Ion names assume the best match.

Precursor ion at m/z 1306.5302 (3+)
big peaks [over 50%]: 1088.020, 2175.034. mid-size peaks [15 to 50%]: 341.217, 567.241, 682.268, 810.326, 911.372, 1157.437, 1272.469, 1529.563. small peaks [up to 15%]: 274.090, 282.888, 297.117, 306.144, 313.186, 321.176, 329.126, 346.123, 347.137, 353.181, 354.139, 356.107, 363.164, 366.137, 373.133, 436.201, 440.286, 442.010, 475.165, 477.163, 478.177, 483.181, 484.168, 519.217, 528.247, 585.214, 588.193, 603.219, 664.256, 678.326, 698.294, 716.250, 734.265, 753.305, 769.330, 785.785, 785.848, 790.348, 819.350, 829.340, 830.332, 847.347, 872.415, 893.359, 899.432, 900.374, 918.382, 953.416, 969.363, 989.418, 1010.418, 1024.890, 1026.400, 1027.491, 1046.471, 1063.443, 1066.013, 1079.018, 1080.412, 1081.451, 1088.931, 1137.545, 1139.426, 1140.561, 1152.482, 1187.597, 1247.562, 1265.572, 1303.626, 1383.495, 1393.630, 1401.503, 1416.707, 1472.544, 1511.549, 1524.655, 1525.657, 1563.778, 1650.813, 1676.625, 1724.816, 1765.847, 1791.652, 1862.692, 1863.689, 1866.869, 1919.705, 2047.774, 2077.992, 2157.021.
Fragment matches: {"306.144": "int(AYA)", "313.186": "int(QIA)", "321.176": "y3", "329.126": "int(QMS-18)", "346.123": "int(TED)", "347.137": "int(QMS)", "373.133": "int(DEQ)", "436.201": "y4", "475.165": "int(TEDE)", "477.163": "b4", "478.177": "int(QMSM)", "567.241": "y5", "588.193": "b5-18", "664.256": "y6-18", "682.268": "y6", "716.250": "b6-18", "734.265": "b6", "753.305": "y7", "810.326": "y8", "819.350": "a7", "829.340": "b7-18", "847.347": "b7", "893.359": "y9-18", "900.374": "b8-18", "911.372": "y9", "918.382": "b8", "1026.400": "y10", "1063.443": "b9-18", "1081.451": "b9", "1139.426": "y11-18", "1152.482": "b10", "1157.437": "y11", "1247.562": "b11-18", "1265.572": "b11", "1272.469": "y12", "1383.495": "y13-18", "1393.630": "b12", "1401.503": "y13", "1472.544": "y14", "1511.549": "y15-18", "1524.655": "b13", "1525.657": "b13 iso1", "1529.563": "y15", "1676.625": "y16", "1791.652": "y17", "1862.692": "y18", "1863.689": "y18 iso1", "1919.705": "y19", "2047.774": "y21"}
Peptide: MTEDEQIAYALQMSMQGAGADFGAEDMDTGADMDSSK
ID confidence: 99%
Competing matches: -
Chemical formula: C158H245N41O65S5; Precursor error: -1.1 ppm; Matched intensity: 53%; Organism: Sparus aurata; Precursor neutral mass: 3916.569 Da; Stretches of unproven order: M1-D4, E5-Q6, S14-Q16, G17-A18, S35-K37

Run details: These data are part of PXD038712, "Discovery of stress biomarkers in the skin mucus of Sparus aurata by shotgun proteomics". The sample derives from Sparus aurata. Recorded for this sample: material: skin mucus; treatment: repeated net-handling. Protein digestion was performed with trypsin. Instrument of acquisition: Q Exactive.